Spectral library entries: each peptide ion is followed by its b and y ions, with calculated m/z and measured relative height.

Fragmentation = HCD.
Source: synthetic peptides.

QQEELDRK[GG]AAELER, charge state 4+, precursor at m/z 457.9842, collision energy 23
175.119 | 14 "y1"; 209.126 | 10 "y3++"; 257.124 | 6 "b2"; 273.648 | 3 "y4++"; 304.162 | 43 "y2"
309.166 | 6 "y5++"; 362.872 | 4 "y8+++"; 401.214 | 16 "y9+++"; 404.870 | 4 "b9+++"; 417.246 | 100 "y3"
428.549 | 15 "b10+++"; 438.909 | 47 "y10+++"; 465.754 | 4 "y7++"; 471.564 | 11 "b11+++"; 481.923 | 23 "y11+++"
515.210 | 5 "b4"; 524.937 | 45 "y12+++"; 543.804 | 9 "y8++"; 546.288 | 88 "y4"; 567.624 | 7 "y13+++"
571.283 | 3 "b8++"; 601.318 | 42 "y9++"; 606.802 | 3 "b9++"; 617.325 | 44 "y5"; 642.321 | 4 "b10++"
657.860 | 25 "y10++"; 688.362 | 12 "y6"; 722.381 | 7 "y11++"; 786.902 | 5 "y12++"

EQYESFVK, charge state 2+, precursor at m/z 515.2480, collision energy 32
147.113 | 31 "y1"; 246.181 | 29 "y2"; 258.108 | 14 "b2"; 386.697 | 4 "y6++"; 393.250 | 18 "y3"
480.282 | 70 "y4"; 609.324 | 58 "y5"; 772.388 | 100 "y6"

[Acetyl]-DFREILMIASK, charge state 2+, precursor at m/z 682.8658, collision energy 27
147.113 | 2 "y1"; 234.145 | 8 "y2"; 305.182 | 6 "y3"; 418.266 | 2 "y4"; 474.236 | 1 "b7++"
530.778 | 2 "b8++"; 549.307 | 1 "y5"; 566.297 | 1 "b9++"; 604.347 | 100 "y10++"; 816.425 | 2 "b6"
947.466 | 4 "b7"; 1060.550 | 4 "b8"; 1131.587 | 4 "b9"; 1218.619 | 2 "b10"

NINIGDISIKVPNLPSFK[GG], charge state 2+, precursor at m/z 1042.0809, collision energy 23
228.134 | 4 "b2"; 261.156 | 11 "y1"; 408.224 | 5 "y2"; 495.256 | 4 "y3"; 592.309 | 52 "y4"
705.393 | 5 "y5"; 916.489 | 100 "y7"; 928.517 | 14 "y16++"; 985.060 | 14 "y17++"; 1015.557 | 28 "y8"
1068.605 | 21 "b10"; 1167.673 | 73 "b11"; 1491.853 | 23 "b14"; 1823.006 | 5 "b17"

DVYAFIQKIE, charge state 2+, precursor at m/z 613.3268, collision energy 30
148.060 | 51 "y1"; 215.103 | 100 "b2"; 261.145 | 17 "y2"; 378.166 | 98 "b3"; 389.239 | 82 "y3"
449.203 | 83 "b4"; 483.258 | 6 "b8++"; 506.279 | 10 "y8++"; 517.298 | 77 "y4"; 596.271 | 44 "b5"
630.382 | 83 "y5"; 709.356 | 28 "b6"; 777.451 | 94 "y6"; 848.488 | 63 "y7"; 1011.551 | 47 "y8"
1078.593 | 14 "b9"

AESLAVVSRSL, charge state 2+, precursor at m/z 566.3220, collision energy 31
132.102 | 3 "y1"; 201.087 | 36 "b2"; 219.134 | 4 "y2"; 288.119 | 35 "b3"; 375.235 | 8 "y3"
401.203 | 9 "b4"; 462.267 | 34 "y4"; 472.240 | 10 "b5"; 561.336 | 75 "y5"; 571.309 | 5 "b6"
660.404 | 82 "y6"; 670.377 | 3 "b7"; 731.441 | 100 "y7"; 844.525 | 16 "y8"; 913.510 | 6 "b9"
931.557 | 40 "y9"

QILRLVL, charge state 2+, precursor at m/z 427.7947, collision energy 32
132.102 | 35 "y1"; 362.247 | 33 "b6++"; 500.355 | 32 "y4"; 511.335 | 12 "b4"; 613.440 | 100 "y5"
726.524 | 16 "y6"

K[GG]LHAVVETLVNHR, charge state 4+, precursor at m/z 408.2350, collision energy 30
156.593 | 3 "y2++"; 175.119 | 21 "y1"; 213.614 | 5 "y3++"; 247.148 | 2 "b3++"; 263.148 | 15 "y4++"
290.159 | 2 "y7+++"; 312.178 | 16 "y2"; 319.690 | 7 "y5++"; 332.200 | 2 "b5++"; 356.229 | 6 "b2"
370.214 | 13 "y6++"; 381.735 | 5 "b6++"; 425.570 | 5 "y11+++"; 426.221 | 100 "y3"; 434.735 | 8 "y7++"
440.254 | 3 "b11+++"; 446.256 | 7 "b7++"; 463.265 | 4 "y12+++"; 484.270 | 14 "y8++"; 493.288 | 3 "b3"
496.780 | 5 "b8++"; 525.289 | 94 "y4"; 533.804 | 2 "y9++"; 564.325 | 3 "b4"; 569.322 | 6 "y10++"
637.852 | 6 "y11++"; 638.373 | 31 "y5"; 663.394 | 7 "b5"; 739.421 | 27 "y6"; 762.462 | 5 "b6"
868.464 | 17 "y7"; 891.505 | 6 "b7"; 967.532 | 5 "y8"; 992.552 | 5 "b8"; 1066.600 | 2 "y9"